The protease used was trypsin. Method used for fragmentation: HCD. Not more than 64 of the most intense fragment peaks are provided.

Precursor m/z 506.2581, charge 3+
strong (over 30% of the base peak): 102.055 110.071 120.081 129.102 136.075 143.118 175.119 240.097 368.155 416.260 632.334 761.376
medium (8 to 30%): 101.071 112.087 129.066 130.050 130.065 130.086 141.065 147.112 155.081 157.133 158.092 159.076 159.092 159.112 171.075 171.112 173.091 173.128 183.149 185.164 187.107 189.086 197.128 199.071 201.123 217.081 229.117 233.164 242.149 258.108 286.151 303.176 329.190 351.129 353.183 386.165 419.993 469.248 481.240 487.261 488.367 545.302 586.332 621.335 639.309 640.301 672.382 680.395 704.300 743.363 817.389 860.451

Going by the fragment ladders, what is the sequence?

In neutral form, the 3+ precursor at m/z 506.2581 has a mass of 1515.752 Da.

y-ion ladder, read starting at the C-terminus, from H2O plus a proton (19.018):
y1 175.119: +156.101 = R
y2 303.176: +128.057 = Q
y3 416.260: +113.084 = L/I
y4 545.302: +129.042 = E
y5 632.334: +87.032 = S
y6 761.376: +129.042 = E
y7 860.451: +99.075 = V
Remainder from the last y ion to MH+: 656.31 = residues left unassigned

b ladder, starting at 1.007 for a proton, read from the N-terminus:
b2 258.108: +257.101 = maybe A + W, or C(+57.02) + P, or E + Q; order not shown
b3 386.165: +128.057 = Q

Joining the ladders at b 386.165 and y 860.451: 271.15 = residues left unassigned

These singly charged ions give only part of the sequence: [257.101]Q[271.15]VESELQR. I and L are not distinguished.

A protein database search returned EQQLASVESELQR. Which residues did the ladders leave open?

Gap 257.101 -> EQ (257.101)
Gap 271.15 -> LAS (271.153)
Peptide mass: 1515.753 Da (calculated).

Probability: 0.99
Assigned peaks: 175.119 = y1, 303.176 = y2, 416.260 = y3, 545.302 = y4, 632.334 = y5, 761.376 = y6, 860.451 = y7, 258.108 = b2, 386.165 = b3, 158.092 = y1-NH3, 286.151 = y2-NH3, 743.363 = y6-H2O, 240.097 = b2-H2O, 368.155 = b3-H2O, 481.240 = b4-H2O, 639.309 = b6-H2O, 102.055 = a1, 141.065 = internal AS-H2O, 159.076 = internal AS, 159.112 = internal SV-CO, 187.107 = internal SV, 189.086 = internal ES-CO, 199.071 = internal ES-H2O, 201.123 = internal VE-CO, 217.081 = internal ES, 229.117 = internal VE, 242.149 = internal QL, 101.071 = immonium Q, 112.087 = immonium R-NH3